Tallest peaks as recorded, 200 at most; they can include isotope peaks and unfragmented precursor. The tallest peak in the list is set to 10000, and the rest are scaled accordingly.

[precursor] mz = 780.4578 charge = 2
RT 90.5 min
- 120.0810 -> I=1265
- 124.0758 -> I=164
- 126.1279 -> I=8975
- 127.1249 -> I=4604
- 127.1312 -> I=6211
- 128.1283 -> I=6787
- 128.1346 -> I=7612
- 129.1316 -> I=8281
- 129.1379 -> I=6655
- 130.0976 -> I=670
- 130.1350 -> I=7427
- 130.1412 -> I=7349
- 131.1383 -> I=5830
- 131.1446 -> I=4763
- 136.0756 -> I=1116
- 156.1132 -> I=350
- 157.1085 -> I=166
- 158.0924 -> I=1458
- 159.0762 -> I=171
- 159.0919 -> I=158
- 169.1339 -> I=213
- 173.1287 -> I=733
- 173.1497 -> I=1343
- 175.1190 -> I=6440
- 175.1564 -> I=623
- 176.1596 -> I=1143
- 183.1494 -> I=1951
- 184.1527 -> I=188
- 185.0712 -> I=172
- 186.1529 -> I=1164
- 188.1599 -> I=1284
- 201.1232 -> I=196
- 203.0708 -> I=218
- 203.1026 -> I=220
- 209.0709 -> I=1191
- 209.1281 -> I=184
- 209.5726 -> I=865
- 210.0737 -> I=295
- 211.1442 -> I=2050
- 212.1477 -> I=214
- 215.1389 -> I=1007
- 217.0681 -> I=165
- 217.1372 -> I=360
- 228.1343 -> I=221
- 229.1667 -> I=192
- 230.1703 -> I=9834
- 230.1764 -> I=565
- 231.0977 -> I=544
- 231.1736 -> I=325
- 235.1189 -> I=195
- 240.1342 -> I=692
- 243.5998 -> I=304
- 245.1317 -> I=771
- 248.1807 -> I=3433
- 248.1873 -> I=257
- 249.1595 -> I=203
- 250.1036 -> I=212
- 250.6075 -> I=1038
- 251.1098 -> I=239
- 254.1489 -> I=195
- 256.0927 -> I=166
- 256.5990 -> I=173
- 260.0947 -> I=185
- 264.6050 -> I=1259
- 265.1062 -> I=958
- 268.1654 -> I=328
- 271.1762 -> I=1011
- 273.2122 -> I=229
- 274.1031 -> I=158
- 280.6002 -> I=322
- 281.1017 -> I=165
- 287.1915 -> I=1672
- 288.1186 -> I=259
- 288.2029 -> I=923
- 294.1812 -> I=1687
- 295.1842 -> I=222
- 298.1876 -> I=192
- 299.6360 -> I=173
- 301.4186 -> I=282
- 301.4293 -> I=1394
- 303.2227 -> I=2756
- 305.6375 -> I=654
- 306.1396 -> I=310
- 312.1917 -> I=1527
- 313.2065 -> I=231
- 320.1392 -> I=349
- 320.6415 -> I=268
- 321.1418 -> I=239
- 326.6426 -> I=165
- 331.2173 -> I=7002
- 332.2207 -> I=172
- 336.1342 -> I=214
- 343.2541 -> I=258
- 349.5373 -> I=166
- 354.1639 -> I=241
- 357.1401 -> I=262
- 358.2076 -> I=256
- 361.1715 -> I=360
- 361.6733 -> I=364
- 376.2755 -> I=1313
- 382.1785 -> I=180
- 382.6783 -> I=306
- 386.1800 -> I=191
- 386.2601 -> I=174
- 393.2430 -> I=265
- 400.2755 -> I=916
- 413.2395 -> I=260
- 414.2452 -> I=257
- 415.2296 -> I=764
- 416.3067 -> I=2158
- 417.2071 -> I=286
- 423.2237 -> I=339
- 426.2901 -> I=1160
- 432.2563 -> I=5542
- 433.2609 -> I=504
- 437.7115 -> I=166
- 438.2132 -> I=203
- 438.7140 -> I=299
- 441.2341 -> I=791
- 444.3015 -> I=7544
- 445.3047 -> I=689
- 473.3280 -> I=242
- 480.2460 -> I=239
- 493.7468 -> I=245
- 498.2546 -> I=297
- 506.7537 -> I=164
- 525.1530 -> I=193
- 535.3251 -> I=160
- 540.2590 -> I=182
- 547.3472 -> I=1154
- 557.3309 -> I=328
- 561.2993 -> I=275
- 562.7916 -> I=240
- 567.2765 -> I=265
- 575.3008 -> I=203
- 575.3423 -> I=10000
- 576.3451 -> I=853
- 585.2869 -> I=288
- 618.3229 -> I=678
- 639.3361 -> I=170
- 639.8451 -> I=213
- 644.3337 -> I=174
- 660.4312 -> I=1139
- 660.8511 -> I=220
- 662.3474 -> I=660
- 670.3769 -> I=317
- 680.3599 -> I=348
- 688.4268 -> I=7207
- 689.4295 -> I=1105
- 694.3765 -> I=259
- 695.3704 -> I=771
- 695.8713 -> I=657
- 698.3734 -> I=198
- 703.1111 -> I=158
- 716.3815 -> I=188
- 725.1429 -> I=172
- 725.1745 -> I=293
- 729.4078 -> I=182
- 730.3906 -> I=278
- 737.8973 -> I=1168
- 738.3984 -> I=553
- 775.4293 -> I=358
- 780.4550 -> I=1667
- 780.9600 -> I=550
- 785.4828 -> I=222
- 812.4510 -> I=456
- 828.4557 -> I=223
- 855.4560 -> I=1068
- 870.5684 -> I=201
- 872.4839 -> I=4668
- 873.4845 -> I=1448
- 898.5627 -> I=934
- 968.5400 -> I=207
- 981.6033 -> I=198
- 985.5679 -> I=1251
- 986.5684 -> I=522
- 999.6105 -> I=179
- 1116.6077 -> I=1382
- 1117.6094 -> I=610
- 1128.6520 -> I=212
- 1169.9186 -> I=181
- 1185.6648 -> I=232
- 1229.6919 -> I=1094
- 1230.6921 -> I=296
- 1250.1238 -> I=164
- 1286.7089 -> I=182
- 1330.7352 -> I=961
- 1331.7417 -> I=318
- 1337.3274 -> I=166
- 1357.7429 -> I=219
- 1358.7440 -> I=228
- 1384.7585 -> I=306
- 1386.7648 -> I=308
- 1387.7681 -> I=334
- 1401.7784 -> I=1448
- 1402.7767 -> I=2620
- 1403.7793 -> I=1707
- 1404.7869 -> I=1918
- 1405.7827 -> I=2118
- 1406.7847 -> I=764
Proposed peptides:
#1 (tmt)-TLMLPLTEGSLR | 99%
Modified residues: a TMT 6/10/11-plex tag on the N-terminus; Elemental formula: C66[13C]4H123N16[15N]O20S; Share of listed intensity explained: 75%; Backbone bonds with an ion: 11 of 11; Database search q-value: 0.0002
Fragment assignments:
- reporter ion, 126.13
- reporter ion, 127.12
- reporter ion, 127.13
- reporter ion, 128.13
- reporter ion, 128.13
- reporter ion, 129.13
- reporter ion, 129.14
- reporter ion, 130.14
- reporter ion, 130.14
- reporter ion, 131.14
- reporter ion, 131.14
- y1-H2O, 157.11
- y1-NH3, 158.09
- internal-SL-CO, 173.13
- y1, 175.12
- internal-LP-CO, 183.15
- internal-LP-CO isotope, 184.15
- internal-SL, 201.12
- internal-TE-CO, 203.10
- internal-LP, 211.14
- internal-LP isotope, 212.15
- internal-LT, 215.14
- internal-LM-CO, 217.14
- tag ion, 230.17
- internal-TE, 231.10
- tag ion isotope, 231.17
- internal-LM, 245.13
- internal-EGS-H2O, 256.09
- y2-NH3, 271.18
- internal-EGS, 274.10
- internal-TEG, 288.12
- y2, 288.20
- internal-PLT-H2O, 294.18
- internal-PLT-H2O isotope, 295.18
- a1, 303.22
- internal-PLT, 312.19
- b1, 331.22
- b1 isotope, 332.22
- y3-NH3, 358.21
- y4-H2O, 414.25
- y4-NH3, 415.23
- a2, 416.31
- b2-H2O, 426.29
- y4, 432.26
- y4 isotope, 433.26
- internal-PLTE, 441.23
- b2, 444.30
- b2 isotope, 445.30
- internal-PLTEG, 498.25
- a3, 547.35
- b3-H2O, 557.33
- y5, 561.30
- b3, 575.34
- b3 isotope, 576.35
- internal-PLTEGS, 585.29
- y6-H2O, 644.33
- a4, 660.43
- y6, 662.35
- b4, 688.43
- b4 isotope, 689.43
- y7, 775.43
- prec^2, 780.46
- prec^2 isotope, 780.96
- b5, 785.48
- y8-NH3, 855.46
- a6, 870.57
- y8, 872.48
- y8 isotope, 873.48
- b6, 898.56
- y9-NH3, 968.54
- b7-H2O, 981.60
- y9, 985.57
- y9 isotope, 986.57
- b7, 999.61
- y10, 1116.61
- y10 isotope, 1117.61
- b8, 1128.65
- b9, 1185.66
- y11, 1229.69
- y11 isotope, 1230.69

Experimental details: The analysed material came from Mus musculus. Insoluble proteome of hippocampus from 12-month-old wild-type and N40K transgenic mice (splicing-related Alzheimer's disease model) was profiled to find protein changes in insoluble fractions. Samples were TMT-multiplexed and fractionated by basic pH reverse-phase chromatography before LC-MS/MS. Experimental condition: run type: fraction series; material: hippocampus; time: 12 months of age; extract: RIPA-insoluble fraction (8 M urea, 2% SDS); tmt mix: wild type and N40K transgenic; fraction: 28. Digestion of the proteins employed trypsin. The fragmentation method was HCD, and the measurements were made on Q Exactive HF.